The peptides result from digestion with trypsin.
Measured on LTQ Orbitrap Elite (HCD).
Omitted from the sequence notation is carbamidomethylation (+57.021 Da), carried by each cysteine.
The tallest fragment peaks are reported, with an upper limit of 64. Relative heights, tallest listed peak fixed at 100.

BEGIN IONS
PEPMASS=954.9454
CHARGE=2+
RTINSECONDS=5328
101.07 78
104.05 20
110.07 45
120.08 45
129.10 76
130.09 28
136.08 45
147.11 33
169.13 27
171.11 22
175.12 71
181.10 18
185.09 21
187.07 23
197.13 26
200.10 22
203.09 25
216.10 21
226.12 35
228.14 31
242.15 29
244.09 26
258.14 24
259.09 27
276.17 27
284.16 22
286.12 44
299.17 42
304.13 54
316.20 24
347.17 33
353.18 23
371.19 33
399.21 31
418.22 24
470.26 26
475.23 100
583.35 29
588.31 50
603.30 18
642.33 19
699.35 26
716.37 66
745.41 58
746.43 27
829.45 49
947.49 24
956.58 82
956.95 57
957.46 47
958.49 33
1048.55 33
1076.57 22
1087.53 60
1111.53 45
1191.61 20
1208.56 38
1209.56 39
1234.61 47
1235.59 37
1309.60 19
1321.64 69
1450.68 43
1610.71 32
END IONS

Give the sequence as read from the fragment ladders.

Charge 2+ and m/z 954.9454 put the neutral mass of the precursor at 1907.876 Da.

For the y series, read from the C-terminus and start from water plus a proton (19.018):
y1 175.12: +156.10 = R
y 475.23: +300.11 = tentatively H + Y, or N + W, order unknown
y 588.31: +113.08 = L/I
y 716.37: +128.06 = Q
y 829.45: +113.08 = L/I
y 958.49: +129.04 = E
y 1087.53: +129.04 = E
y 1234.61: +147.08 = F
y 1321.64: +87.03 = S
y 1450.68: +129.04 = E
y 1610.71: +160.03 = C(+57.02)
Whole peptide (MH+) minus the last y ion: 298.17 = unidentified residues

b ladder as read from the N-terminus, with a proton (1.007) as the base:
b2 171.11: +170.10 = tentatively A + V, or G + L/I, order unknown
b3 299.17: +128.06 = Q

Sequence with mass gaps: [170.10 Da]QCESFEELQL[300.11 Da]R. L = Leu or Ile.

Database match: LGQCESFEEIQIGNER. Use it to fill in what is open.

LG accounts for the 170.10 gap (calc. 170.106).
GNE accounts for the 300.11 gap (calc. 300.107).
Whole peptide: calculated 1907.868 Da, measured 1907.876.

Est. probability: 99%
Assigned peaks:
475.23: y4
101.07: Imm-Q
175.12: y1
1321.64: y11
716.37: y6
1087.53: y9
588.31: y5
829.45: y7
1234.61: y10
120.08: Imm-F
1450.68: y12
299.17: b3
371.19: int(EIQ)
958.49: y8
1610.71: y13
699.35: y6-NH3
353.18: int(EIQ-H2O)
171.11: b2